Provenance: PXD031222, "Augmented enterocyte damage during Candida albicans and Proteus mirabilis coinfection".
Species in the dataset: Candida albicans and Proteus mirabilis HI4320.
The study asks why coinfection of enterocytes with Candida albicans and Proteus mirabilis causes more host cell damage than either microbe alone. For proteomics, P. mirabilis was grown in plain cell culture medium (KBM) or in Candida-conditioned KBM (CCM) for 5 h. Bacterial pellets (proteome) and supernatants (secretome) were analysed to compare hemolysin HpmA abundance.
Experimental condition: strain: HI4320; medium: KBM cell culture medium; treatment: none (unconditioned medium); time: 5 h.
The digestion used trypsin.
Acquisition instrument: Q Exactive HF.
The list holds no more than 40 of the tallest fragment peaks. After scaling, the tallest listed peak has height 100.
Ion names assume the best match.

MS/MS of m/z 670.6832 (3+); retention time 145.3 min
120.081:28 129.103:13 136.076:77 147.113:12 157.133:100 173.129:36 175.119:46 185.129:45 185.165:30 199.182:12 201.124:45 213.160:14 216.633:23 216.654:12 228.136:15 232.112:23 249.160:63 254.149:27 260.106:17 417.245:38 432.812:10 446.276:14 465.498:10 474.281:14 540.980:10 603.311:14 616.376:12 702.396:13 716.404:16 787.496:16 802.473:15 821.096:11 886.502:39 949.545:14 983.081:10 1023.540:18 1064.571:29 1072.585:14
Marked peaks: y1 +R at 175.119 | y3 +IE at 417.245 | y5 +AD at 603.311 | y6 +L at 716.404 | y8 +GL at 886.502 | y9 +H at 1023.540 | b2 +AI at 185.129 | b3-H2O at 254.149 | a2 at 157.133
First choice: AISLVC(cam)VDEHGLLADIER (confidence 90%)
Mods: carbamidomethylation on C6
Calculated monoisotopic mass: 2009.0252 Da
Error: +1.3 ppm
Source protein: ATP-dependent RNA helicase RhlE (rhlE, B4ESW0)
Protein positions: 346-363
Stretches of unproven order: A1-I2, S3-E9, G11-L12, A14-D15, I16-E17